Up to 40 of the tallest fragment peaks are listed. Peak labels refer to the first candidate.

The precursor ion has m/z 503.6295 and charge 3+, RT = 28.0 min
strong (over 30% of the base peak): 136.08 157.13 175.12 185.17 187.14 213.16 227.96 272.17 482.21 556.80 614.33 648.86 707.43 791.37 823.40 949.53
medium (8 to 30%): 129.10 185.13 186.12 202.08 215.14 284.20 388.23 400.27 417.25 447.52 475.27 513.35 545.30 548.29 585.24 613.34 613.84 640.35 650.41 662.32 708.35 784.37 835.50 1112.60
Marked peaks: 136.08 is imm. Y, 175.12 is y1, 185.17 is a2, 213.16 is b2, 272.17 is y2, 284.20 is b3, 400.27 is y3, 475.27 is y8++, 513.35 is y4, 548.29 is y9-NH3++, 556.80 is y9++, 613.34 is y10++, 640.35 is y11-NH3++, 648.86 is y11++, 650.41 is y5, 707.43 is y6, 835.50 is y7, 949.53 is y8, 1112.60 is y9
Match: LVALYNQGHIKPR
Confidence: secure, 99%
Mods: none
Precursor error: +2.9 ppm
Share of listed intensity explained: 53%
Bond coverage: 11 of 12
Protein: Synaptic vesicle membrane protein VAT-1 homolog (Vat1, Q62465)
Observed mass: 1507.867 Da
Order not shown by the fragments: L1-V2

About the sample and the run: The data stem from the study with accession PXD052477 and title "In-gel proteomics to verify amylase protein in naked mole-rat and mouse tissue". The study's record names Mus musculus and Heterocephalus glaber. Recorded for this sample: extract: in-gel tryptic digest. The protein sample was treated with trypsin for digestion. For these measurements the instrument was Orbitrap Exploris 480 and fragmentation was done by HCD.